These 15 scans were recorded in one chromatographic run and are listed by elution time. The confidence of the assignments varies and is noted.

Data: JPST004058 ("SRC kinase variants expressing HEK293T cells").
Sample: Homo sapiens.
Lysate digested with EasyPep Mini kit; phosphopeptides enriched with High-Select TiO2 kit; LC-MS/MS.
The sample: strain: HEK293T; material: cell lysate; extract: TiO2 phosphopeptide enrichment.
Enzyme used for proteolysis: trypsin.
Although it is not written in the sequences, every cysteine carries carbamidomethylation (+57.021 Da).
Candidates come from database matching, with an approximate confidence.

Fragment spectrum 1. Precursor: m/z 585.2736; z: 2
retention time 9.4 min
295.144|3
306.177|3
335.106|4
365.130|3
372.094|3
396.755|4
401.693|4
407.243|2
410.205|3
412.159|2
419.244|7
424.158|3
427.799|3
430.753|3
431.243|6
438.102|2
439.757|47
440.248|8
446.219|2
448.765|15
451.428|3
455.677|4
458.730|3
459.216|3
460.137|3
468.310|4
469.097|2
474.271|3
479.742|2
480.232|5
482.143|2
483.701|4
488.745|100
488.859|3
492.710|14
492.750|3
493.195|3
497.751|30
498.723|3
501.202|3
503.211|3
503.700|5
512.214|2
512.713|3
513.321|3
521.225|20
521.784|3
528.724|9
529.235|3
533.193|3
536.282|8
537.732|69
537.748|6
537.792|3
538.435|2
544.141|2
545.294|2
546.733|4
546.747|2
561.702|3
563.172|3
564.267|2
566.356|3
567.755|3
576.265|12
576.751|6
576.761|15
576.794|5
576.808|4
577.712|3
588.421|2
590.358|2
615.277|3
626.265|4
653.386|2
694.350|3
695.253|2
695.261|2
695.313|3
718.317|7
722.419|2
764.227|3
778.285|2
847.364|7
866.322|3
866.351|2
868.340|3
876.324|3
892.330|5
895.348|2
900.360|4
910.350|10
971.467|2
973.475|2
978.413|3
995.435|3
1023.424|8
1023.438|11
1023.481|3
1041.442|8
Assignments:
- 521.23: y8++
- 576.76: precursor-NH3++
- 492.71: y7++
- 576.27: precursor-H2O++
- 910.35: b7
- 1041.44: y8
- 536.28: precursor-H3PO4++
- 1023.42: b8
- 847.36: y6
- 718.32: y5
- 503.70: b8-NH3++
- 892.33: b7-H2O
- 455.68: b7++
- 483.70: y7-H2O++
- 512.71: y8-NH3++
- 503.21: b8-H2O++
- 995.44: a8
- 778.29: b6-H2O
- 512.21: b8++
- 695.25: b5
Assignment: KGHEY(ph)TNIK, high, 98%
Share of listed intensity explained: 22% | Source protein: Tyrosine-protein phosphatase non-receptor type 11 (PTPN11, Q06124) | Residues whose order the peaks leave open: T6-N7

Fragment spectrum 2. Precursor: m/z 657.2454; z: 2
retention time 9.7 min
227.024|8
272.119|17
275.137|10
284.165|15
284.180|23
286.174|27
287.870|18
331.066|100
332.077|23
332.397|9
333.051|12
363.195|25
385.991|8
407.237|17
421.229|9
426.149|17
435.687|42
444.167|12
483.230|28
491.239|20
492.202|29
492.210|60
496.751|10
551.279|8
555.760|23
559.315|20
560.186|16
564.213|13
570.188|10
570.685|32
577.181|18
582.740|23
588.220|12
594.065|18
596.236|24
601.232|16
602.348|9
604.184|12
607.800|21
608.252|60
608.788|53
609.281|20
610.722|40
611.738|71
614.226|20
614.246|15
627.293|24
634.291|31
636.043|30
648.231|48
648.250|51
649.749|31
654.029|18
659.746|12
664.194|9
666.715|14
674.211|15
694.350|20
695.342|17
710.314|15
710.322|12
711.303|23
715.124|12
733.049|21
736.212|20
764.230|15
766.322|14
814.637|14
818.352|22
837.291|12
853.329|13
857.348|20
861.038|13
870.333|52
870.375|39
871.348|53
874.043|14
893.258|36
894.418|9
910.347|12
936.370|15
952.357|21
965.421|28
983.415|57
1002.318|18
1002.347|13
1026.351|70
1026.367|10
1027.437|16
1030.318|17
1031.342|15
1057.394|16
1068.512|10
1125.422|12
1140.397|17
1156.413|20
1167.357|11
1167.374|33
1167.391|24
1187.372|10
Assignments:
- 331.07: b2
- 492.21: y7++
- 608.25: precursor-H3PO4++
- 983.42: y7
- 870.33: y6
- 648.23: precursor-H2O++
- 893.26: b6
- 1167.37: b8
- 965.42: y7-H2O
- 1002.32: a7
- 426.15: b3-H2O
- 1030.32: b7
- 710.31: y5
- 604.18: b4
- 421.23: y3
Assignment: SY(ph)LCCEHHK, high, 99%
Share of listed intensity explained: 25% | Source protein: eEF1A lysine and N-terminal methyltransferase (METTL13, Q8N6R0) | Residues whose order the peaks leave open: S1-Y2, C5-E6

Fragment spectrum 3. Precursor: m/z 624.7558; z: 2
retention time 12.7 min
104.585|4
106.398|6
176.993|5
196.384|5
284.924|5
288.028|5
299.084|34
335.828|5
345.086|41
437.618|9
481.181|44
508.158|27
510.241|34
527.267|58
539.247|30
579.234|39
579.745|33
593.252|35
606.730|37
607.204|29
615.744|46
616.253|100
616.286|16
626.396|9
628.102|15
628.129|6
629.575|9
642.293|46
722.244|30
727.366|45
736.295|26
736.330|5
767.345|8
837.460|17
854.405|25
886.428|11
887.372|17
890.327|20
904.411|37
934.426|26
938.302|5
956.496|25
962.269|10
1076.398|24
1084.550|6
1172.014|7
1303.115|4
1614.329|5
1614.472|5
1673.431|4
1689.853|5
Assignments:
- 616.25: precursor-NH3++
- 527.27: y4
- 615.74: precursor-H2O++
- 642.29: y5
- 345.09: b2
- 904.41: y7
- 510.24: y4-NH3
- 722.24: b5
- 607.20: b4
- 508.16: b3
- 886.43: y7-H2O
Assignment: TY(ph)YVDHNTR, fairly high, 95%
Share of listed intensity explained: 42% | Source protein: NEDD4-like E3 ubiquitin-protein ligase WWP1 (WWP1, Q9H0M0) | Residues whose order the peaks leave open: T1-Y2, H6-R9

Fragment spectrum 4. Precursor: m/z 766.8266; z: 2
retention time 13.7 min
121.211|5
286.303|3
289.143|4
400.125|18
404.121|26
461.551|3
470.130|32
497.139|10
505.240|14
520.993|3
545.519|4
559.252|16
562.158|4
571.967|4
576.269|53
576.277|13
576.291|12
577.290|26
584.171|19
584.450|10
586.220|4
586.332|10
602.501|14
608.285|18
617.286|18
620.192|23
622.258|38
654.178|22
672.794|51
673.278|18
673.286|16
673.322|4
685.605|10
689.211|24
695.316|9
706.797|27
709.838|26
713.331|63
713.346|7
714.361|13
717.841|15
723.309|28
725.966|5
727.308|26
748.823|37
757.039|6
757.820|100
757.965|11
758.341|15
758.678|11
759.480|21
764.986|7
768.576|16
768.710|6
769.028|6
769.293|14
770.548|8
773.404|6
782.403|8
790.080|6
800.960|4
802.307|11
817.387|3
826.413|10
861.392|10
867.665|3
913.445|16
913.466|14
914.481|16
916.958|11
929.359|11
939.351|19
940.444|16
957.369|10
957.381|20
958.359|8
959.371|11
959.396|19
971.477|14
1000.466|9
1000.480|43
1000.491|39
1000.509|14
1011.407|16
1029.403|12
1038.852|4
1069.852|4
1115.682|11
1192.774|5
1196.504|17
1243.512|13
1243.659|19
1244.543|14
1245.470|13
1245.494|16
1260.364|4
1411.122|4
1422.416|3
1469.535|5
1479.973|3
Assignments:
- 757.82: precursor-H2O++
- 713.33: y6
- 672.79: y11++
- 1000.48: y9
- 622.26: y10++
- 723.31: y12++
- 689.21: b6-H2O
- 620.19: b5
- 939.35: b8-H2O
- 559.25: y5-NH3
- 913.45: y8
- 717.84: precursor-H3PO4++
- 505.24: y4
- 576.28: y5
- 1243.51: y10
- 802.31: b7-H2O
- 957.37: b8
- 826.41: y7
- 695.32: y6-H2O
Assignment: STTY(ph)SSLHASENR, high, 99%
Share of listed intensity explained: 33% | Source protein: Abnormal spindle-like microcephaly-associated protein (ASPM, Q8IZT6) | Residues whose order the peaks leave open: S10-R13

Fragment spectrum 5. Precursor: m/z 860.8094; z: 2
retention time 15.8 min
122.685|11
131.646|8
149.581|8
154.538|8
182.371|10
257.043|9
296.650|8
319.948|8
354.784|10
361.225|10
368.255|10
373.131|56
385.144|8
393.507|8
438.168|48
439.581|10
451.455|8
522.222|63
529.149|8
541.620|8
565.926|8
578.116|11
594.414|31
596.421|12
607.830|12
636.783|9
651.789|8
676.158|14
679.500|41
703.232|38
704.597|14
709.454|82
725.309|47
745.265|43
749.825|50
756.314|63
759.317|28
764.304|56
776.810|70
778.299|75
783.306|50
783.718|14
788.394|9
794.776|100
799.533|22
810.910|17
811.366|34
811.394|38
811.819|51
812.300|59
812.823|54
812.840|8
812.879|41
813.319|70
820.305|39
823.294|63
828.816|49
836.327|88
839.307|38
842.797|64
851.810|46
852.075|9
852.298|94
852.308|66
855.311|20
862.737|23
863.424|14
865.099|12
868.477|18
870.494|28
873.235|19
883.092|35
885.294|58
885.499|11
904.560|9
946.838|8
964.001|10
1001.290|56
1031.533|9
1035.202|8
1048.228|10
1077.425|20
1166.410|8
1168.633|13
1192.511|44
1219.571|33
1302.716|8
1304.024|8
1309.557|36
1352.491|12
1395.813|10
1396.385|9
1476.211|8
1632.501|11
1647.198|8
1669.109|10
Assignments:
- 794.78: b14++
- 852.30: precursor-NH3++
- 836.33: y7
- 852.31: precursor-H2O++ 13C
- 522.22: y4
- 823.29: y14-H2O++
- 885.29: b8
- 811.82: precursor-H3PO4++
- 783.31: y14-H3PO4++
- 438.17: b5-H3PO4
- 851.81: precursor-H2O++
- 745.27: y12++
- 1352.49: y11
Assignment: GSSHS(ph)PDHPGCLM(ox)EN, fairly high, 95%
Share of listed intensity explained: 29% | Source protein: Snurportin-1 (SNUPN, O95149) | Residues whose order the peaks leave open: G1-S3, S5-H8, P9-C11, L12-E14

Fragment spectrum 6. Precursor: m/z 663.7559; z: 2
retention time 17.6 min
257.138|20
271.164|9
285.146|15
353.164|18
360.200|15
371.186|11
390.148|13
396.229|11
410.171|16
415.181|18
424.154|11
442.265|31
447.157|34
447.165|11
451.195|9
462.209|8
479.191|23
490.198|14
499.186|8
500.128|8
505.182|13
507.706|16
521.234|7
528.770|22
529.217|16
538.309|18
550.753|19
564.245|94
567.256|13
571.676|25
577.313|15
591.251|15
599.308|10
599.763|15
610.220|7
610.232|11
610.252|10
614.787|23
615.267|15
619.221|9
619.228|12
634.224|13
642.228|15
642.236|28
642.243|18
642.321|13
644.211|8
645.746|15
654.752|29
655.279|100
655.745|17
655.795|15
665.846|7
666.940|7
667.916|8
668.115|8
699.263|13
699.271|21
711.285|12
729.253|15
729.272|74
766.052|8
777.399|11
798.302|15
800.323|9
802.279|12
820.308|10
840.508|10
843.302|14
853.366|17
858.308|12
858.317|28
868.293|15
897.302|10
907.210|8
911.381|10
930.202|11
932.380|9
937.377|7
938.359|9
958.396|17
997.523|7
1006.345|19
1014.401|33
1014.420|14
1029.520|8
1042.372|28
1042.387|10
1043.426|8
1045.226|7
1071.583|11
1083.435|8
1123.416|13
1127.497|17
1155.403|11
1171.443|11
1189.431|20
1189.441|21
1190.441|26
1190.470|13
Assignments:
- 654.75: precursor-H2O++
- 1042.37: y8
- 1190.44: y9 13C
- 1189.44: y9
- 699.27: b6-H2O
- 257.14: a2
- 798.30: y6
- 390.15: y2
- 447.17: y3
- 610.23: y4
- 1171.44: y9-H2O
- 937.38: b8
Assignment: HFEDTSYGY(ph)K, fairly high, 90%
Share of listed intensity explained: 13% | Source protein: Sestrin-1 (SESN1, Q9Y6P5) | Residues whose order the peaks leave open: E3-D4, T5-S6, Y9-K10

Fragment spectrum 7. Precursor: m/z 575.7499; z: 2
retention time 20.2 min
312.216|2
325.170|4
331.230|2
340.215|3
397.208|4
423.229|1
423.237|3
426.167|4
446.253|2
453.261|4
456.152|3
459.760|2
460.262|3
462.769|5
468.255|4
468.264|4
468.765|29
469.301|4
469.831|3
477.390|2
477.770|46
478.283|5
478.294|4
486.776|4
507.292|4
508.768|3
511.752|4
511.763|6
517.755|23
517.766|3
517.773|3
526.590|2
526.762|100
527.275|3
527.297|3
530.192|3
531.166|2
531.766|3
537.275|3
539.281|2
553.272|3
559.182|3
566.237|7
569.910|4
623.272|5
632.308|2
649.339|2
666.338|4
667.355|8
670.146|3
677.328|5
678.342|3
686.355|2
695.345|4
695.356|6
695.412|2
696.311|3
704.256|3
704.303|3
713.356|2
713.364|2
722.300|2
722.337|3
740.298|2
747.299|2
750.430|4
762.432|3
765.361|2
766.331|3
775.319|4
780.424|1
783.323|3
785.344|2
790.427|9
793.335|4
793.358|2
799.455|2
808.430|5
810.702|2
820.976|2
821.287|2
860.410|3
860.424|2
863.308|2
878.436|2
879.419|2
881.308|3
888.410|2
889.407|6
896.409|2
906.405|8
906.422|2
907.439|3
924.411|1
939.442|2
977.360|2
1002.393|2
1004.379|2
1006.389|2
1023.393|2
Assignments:
- 526.76: precursor-H3PO4++
- 906.41: b8-H3PO4
- 566.24: b4
- 468.26: b4-H3PO4
- 793.34: b7-H3PO4
- 783.32: y7-H3PO4
- 881.31: y7
- 1004.38: b8
- 863.31: y7-H2O
- 331.23: y3
- 977.36: y8-NH3
- 896.41: y8-H3PO4
- 722.30: b6-H3PO4
Assignment: RLS(ph)ESS(ph)ALK, low, 60%; alternatively RLS(ph)ES(ph)SALK, very low, 30%
Source protein: ATPase WRNIP1 (WRNIP1, Q96S55)

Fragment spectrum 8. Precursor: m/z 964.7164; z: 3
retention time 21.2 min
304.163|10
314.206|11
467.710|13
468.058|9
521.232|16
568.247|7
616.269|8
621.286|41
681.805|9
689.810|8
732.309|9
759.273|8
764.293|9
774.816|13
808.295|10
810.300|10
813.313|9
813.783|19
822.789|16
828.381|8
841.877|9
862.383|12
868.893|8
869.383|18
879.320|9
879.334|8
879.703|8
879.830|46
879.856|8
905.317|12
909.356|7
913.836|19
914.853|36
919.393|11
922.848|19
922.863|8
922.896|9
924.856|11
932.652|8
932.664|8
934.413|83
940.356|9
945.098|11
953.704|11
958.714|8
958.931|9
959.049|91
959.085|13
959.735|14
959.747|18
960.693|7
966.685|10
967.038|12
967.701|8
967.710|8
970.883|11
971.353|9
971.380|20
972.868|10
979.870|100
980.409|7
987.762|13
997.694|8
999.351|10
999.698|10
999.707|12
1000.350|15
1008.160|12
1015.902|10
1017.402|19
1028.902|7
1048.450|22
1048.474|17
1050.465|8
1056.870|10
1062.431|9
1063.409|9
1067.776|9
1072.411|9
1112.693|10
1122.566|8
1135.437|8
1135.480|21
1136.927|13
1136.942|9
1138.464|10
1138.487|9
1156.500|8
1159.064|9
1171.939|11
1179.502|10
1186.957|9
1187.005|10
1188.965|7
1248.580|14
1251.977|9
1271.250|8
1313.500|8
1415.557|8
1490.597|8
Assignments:
- 979.87: b17++
- 959.05: precursor-NH3+++
- 934.41: y8
- 621.29: y5
- 1048.45: y9
- 1135.48: y10
- 922.85: b16++
- 813.78: b14-H2O++
- 913.84: b16-H2O++
- 822.79: b14++
- 1248.58: y11
- 467.71: y8++
- 304.16: y2
- 1063.41: b19-NH3++
- 732.31: y6-H2O
- 971.35: b17-NH3++
- 1062.43: y19++
- 1186.96: b21++
- 868.89: y16++
- 958.71: precursor-H2O+++
- 879.33: b15++
- 616.27: y11-NH3++
- 568.25: y10++
Assignment: RGPNY(ph)TSGY(ph)GTNSELSNPSETESER, fairly high, 85%
Share of listed intensity explained: 39% | Source protein: RNA-binding protein FXR1 (FXR1, P51114) | Residues whose order the peaks leave open: R1-T6, S7-Y9, G10-E14, P18-E20, E22-S23, E24-R25

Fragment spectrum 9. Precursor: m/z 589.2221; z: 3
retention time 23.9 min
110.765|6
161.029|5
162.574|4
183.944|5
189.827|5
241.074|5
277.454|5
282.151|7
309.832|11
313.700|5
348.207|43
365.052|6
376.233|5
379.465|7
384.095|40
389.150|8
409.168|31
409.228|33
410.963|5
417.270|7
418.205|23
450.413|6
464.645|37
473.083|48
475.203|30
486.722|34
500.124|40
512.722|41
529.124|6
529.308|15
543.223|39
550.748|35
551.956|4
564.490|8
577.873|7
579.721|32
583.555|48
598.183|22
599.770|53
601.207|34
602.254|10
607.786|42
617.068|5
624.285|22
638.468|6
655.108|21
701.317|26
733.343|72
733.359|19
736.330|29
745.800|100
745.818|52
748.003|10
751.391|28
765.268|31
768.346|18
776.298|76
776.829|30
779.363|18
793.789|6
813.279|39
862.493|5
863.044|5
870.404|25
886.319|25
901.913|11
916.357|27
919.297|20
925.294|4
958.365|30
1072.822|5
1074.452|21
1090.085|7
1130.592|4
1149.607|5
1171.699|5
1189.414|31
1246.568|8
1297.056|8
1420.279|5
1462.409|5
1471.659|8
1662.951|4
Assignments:
- 745.80: y12++
- 733.34: y7
- 550.75: y10++
- 601.21: b9-H2O++
- 870.40: y8
- 418.21: y4
- 624.29: y11++
Assignment: DCY(ph)FETHSVEDAGR, fairly high, 90%
Share of listed intensity explained: 18% | Source protein: Tetratricopeptide repeat protein 5 (TTC5, Q8N0Z6) | Residues whose order the peaks leave open: D1-C2, E5-T6, S8-E10, D11-R14

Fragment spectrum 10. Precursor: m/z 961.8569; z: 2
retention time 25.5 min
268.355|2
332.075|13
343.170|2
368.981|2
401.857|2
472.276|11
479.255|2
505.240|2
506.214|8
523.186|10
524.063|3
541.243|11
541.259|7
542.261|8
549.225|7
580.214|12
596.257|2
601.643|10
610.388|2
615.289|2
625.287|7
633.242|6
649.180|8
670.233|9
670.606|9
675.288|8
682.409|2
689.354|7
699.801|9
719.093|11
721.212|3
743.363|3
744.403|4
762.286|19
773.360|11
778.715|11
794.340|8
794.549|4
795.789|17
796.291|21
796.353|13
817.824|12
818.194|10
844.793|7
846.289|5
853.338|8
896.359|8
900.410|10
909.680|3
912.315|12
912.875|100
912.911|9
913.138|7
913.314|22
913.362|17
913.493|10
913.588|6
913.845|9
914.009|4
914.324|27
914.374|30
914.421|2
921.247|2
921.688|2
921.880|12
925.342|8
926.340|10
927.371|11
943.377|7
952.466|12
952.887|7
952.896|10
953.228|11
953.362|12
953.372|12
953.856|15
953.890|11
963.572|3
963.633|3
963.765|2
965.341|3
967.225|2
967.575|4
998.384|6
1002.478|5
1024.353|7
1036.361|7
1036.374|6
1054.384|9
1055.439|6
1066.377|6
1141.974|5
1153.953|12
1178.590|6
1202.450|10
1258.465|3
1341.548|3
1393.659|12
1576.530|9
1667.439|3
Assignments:
- 912.88: precursor-H3PO4++
- 762.29: y5
- 953.86: precursor-NH3++ 13C
- 953.36: precursor-NH3++
- 900.41: b8-H3PO4
- 1054.38: y7
- 1576.53: y11
- 925.34: y6
- 541.26: b5
- 1036.37: y7-H2O
- 633.24: y4
- 998.38: b8
Assignment: FAQHGT(ph)FEYEY(ph)SQR, fairly high, 90%
Share of listed intensity explained: 23% | Source protein: Splicing factor, proline- and glutamine-rich (SFPQ, P23246) | Residues whose order the peaks leave open: F1-Q3, H4-G5, T6-F7, Y11-R14

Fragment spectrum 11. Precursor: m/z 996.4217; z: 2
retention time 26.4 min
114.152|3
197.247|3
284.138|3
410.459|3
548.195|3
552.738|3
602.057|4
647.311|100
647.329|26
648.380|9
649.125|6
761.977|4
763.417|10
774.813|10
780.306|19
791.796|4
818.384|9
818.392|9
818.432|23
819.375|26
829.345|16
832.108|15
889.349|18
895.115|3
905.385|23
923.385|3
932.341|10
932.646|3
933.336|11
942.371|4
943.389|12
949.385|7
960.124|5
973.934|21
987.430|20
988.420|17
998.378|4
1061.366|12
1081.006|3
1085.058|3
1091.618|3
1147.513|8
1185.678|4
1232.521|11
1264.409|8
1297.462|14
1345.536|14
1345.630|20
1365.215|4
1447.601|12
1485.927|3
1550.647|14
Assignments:
- 647.31: y5
- 987.43: precursor-H2O++
- 1345.54: b13
- 1061.37: b10
- 1447.60: y12
- 933.34: b9 13C
- 932.34: b9
- 774.81: y13++
- 818.38: y7
Assignment: VDSAATSGY(ph)EIGNPPDYR, fairly high, 85%
Share of listed intensity explained: 33% | Source protein: Low molecular weight phosphotyrosine protein phosphatase (ACP1, P24666) | Residues whose order the peaks leave open: V1-A5, S7-Y9, G12-N13, P14-R18

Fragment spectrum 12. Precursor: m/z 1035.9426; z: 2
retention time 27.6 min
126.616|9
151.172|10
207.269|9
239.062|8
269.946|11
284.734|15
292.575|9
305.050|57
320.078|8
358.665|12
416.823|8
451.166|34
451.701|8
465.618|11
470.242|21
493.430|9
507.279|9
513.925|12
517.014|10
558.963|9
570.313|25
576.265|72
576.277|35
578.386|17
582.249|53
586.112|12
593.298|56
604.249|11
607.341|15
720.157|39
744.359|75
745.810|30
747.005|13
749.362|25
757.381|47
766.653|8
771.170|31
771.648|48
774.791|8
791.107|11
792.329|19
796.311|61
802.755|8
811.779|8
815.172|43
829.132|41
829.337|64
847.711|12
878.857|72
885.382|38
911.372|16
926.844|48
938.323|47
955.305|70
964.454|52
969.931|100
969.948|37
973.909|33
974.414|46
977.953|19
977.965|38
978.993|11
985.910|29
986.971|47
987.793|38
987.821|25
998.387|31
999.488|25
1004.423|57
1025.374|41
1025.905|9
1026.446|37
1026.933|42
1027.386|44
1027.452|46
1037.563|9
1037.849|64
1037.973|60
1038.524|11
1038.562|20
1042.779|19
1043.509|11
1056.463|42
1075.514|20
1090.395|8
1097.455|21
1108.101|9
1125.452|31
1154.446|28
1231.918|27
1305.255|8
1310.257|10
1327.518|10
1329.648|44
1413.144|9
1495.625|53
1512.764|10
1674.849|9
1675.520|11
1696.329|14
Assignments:
- 744.36: y7
- 1495.63: b13
- 986.97: precursor-H3PO4++
- 974.41: b8
- 1026.93: precursor-H2O++
- 1056.46: b9-NH3
- 576.28: y5
- 998.39: y9
- 999.49: y10-H3PO4
- 1097.46: y10
- 911.37: y8
- 1327.52: b11
Assignment: QLLCTNEDVSS(ph)PASADQR, fairly high, 85%; alternatively QLLCTNEDVS(ph)SPASADQR, very low, 5%
Share of listed intensity explained: 16% | Source protein: Sideroflexin-4 (SFXN4, Q6P4A7) | Residues whose order the peaks leave open: Q1-D8, P12-A13, S14-R18

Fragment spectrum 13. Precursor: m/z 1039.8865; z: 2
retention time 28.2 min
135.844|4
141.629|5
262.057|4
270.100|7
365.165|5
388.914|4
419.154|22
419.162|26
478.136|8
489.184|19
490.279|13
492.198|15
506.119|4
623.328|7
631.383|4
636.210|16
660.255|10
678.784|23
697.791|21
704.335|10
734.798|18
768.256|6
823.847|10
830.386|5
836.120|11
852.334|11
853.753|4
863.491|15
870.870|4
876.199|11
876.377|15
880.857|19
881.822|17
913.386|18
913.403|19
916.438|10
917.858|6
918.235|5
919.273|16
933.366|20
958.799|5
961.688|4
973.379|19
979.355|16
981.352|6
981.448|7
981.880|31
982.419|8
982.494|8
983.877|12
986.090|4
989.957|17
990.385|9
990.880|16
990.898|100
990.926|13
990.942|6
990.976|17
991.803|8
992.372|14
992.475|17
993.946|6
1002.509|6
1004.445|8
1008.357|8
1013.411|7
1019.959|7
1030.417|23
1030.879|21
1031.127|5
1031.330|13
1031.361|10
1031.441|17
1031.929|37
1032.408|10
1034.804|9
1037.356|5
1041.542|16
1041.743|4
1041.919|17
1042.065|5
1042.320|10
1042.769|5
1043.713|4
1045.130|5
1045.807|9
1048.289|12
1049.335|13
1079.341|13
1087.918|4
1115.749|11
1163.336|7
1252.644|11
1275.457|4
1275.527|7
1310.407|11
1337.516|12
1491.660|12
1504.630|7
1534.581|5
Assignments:
- 990.90: precursor-H3PO4++
- 419.16: b4
- 1030.88: precursor-H2O++
- 919.27: b8
- 1048.29: b9
- 1310.41: b11
- 916.44: y7
- 1031.36: precursor-NH3++
- 1275.53: y10
- 1163.34: b10
- 917.86: b16-H3PO4++
Assignment: MADTSS(ph)MDEDFESDYKK, low, 40%; alternatively MADTS(ph)SMDEDFESDYKK, very low, 35%; alternatively MADTSSMDEDFESDY(ph)KK, very low, 5%
Source protein: Ubiquitin carboxyl-terminal hydrolase 32 (USP32, Q8NFA0)

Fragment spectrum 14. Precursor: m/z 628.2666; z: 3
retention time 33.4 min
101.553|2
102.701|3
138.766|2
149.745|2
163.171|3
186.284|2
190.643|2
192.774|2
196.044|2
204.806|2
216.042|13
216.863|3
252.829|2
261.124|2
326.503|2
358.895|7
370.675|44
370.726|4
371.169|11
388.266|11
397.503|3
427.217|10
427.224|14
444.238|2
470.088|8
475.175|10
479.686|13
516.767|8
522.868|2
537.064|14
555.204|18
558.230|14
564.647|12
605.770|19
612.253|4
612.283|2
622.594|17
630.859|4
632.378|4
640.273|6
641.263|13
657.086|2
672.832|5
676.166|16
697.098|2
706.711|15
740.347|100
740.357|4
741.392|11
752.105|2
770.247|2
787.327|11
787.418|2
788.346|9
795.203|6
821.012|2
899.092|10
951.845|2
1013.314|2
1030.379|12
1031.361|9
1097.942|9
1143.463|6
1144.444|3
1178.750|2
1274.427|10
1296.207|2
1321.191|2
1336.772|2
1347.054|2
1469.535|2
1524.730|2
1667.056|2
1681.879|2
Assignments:
- 740.35: y5
- 370.68: y5++
- 622.59: precursor-NH3+++
- 216.04: imm(Y(ph))
- 1030.38: b7
- 787.33: b6
- 427.22: y6++
- 1143.46: b8
- 640.27: b5
- 612.25: b9-NH3++
Assignment: (pyro)-QRDQEFY(ph)IPY(ph)RPK, low, 55%

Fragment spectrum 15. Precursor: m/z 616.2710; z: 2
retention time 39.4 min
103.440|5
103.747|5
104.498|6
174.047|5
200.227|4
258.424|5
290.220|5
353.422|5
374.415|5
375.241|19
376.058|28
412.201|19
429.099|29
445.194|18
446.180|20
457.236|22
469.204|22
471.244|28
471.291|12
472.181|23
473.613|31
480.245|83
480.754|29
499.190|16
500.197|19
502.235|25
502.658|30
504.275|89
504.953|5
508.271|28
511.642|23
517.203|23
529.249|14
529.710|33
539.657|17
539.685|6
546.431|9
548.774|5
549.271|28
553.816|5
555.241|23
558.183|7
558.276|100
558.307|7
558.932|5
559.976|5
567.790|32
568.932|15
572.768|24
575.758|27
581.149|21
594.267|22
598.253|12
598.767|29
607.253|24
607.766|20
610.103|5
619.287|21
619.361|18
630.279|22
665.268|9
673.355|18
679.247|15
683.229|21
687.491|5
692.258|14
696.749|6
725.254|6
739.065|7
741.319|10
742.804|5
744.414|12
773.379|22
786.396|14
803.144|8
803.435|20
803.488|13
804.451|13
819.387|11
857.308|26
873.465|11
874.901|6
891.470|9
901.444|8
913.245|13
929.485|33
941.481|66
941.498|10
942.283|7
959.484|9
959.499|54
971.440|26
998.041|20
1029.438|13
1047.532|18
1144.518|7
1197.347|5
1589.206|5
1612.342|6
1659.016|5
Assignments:
- 504.28: y4
- 480.25: y8-H3PO4++
- 959.50: y8-H3PO4
- 429.10: b4
- 857.31: b7
- 517.20: b5-H3PO4
- 630.28: b6-H3PO4
- 803.44: y6
- 607.77: precursor-NH3++
- 375.24: y3
- 529.25: y8++
- 1144.52: y9
Assignment: SSSS(ph)WIESLR, fairly high, 85%; alternatively SSS(ph)SWIESLR, very low, 10%
Share of listed intensity explained: 22% | Source protein: Phospholipid-transporting ATPase ID (ATP8B2, P98198) | Residues whose order the peaks leave open: S3-S4, W5-I6, S8-R10